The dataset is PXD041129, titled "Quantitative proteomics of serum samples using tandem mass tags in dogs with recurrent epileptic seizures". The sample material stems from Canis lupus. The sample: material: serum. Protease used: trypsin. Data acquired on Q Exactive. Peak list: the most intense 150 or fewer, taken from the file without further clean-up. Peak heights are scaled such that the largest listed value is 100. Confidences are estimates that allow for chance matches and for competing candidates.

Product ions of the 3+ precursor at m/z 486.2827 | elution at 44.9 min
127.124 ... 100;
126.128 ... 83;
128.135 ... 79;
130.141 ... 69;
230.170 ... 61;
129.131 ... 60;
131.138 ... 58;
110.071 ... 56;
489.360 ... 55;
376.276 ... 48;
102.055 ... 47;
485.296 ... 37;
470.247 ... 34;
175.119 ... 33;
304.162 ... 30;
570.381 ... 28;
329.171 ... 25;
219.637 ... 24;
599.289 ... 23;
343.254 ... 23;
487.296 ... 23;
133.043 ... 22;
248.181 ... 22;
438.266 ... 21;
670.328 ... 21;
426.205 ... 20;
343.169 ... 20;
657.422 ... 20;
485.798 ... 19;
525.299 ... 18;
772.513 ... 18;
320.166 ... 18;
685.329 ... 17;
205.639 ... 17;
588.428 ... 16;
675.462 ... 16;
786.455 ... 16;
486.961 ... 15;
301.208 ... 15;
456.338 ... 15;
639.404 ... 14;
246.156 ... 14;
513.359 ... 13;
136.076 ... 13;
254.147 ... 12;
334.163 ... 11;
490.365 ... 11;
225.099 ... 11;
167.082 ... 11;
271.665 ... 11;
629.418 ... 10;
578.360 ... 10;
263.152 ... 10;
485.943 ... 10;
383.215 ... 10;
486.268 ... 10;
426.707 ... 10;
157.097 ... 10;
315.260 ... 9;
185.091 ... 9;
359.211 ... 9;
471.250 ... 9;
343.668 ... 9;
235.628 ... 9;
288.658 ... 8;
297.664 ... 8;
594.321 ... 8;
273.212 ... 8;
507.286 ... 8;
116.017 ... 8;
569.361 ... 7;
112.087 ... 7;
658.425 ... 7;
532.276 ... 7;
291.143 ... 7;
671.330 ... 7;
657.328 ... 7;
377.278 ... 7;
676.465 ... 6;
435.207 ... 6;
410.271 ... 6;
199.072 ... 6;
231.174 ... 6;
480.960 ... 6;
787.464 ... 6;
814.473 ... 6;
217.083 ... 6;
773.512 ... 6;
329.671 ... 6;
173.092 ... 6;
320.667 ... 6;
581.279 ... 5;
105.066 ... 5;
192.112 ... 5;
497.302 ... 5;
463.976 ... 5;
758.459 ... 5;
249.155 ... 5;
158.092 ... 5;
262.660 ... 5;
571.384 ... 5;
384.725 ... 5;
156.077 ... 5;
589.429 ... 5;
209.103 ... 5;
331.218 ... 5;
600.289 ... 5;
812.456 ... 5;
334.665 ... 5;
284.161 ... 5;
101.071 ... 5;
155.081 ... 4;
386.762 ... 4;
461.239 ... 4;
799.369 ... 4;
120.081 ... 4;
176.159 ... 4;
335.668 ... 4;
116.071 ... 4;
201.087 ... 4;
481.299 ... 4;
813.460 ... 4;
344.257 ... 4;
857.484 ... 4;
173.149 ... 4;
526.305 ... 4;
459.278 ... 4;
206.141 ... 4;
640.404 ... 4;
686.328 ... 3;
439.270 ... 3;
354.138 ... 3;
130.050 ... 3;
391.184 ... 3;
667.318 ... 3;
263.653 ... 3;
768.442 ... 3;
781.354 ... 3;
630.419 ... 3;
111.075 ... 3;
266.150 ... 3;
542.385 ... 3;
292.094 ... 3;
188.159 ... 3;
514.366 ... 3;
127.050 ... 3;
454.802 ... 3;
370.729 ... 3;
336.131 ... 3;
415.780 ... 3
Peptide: (+229.16)-AHSC(+57.02)PSVLK(+229.16)
How sure: confident
Calculated monoisotopic mass: 1455.8274 Da; Matched intensity: 52%; Cleavages seen: 8 of 8; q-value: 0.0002; Observed mass: 1455.826 Da
Annotated peaks: 110.07 immonium H, 111.08 immonium H isotope, 126.13 reporter, 127.12 reporter, 128.14 reporter, 129.13 reporter, 130.14 reporter, 131.14 reporter, 133.04 immonium C(cam), 219.64 b2++, 230.17 whole tag, 231.17 whole tag isotope, 254.15 b3-H2O++, 263.15 b3++, 263.65 b3++ isotope, 266.15 PSV-H2O internal, 273.21 a1+, 284.16 PSV internal, 301.21 b1+, 334.16 b4-H2O++, 334.67 b4-H2O++ isotope, 343.17 b4++, 343.67 b4++ isotope, 376.28 y1+, 377.28 y1+ isotope, 386.76 y5++, 410.27 a2+, 426.21 b6-H2O++, 426.71 b6-H2O++ isotope, 435.21 b6++, 438.27 b2+, 439.27 b2+ isotope, 489.36 y2+, 490.37 y2+ isotope, 497.30 a3+, 507.29 b3-H2O+, 525.30 b3+, 526.31 b3+ isotope, 532.28 b8-H2O++, 588.43 y3+, 589.43 y3+ isotope, 667.32 b4-H2O+, 675.46 y4+, 676.47 y4+ isotope, 685.33 b4+, 686.33 b4+ isotope, 772.51 y5+, 773.51 y5+ isotope